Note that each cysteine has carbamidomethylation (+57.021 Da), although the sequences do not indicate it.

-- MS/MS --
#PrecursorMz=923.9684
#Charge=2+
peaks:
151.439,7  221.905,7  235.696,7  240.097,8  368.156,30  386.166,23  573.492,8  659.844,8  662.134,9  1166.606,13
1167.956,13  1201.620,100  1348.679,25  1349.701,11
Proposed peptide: EQQIFPVELSGQGTTGR, probability 60%; something else, probability 40%
Measured neutral mass: 1845.922 Da
Explained peaks: 240.097 b2-H2O | 368.156 b3-H2O | 386.166 b3 | 1201.620 y12 | 1348.679 y13

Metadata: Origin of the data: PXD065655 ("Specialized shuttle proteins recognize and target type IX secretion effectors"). The sample is from Flavobacterium johnsoniae. The proteins underwent trypsin digestion. Spectra were acquired on Q Exactive Plus. These are deconvoluted peaks, so an ion of higher charge, the precursor included, can appear at its 1+ m/z.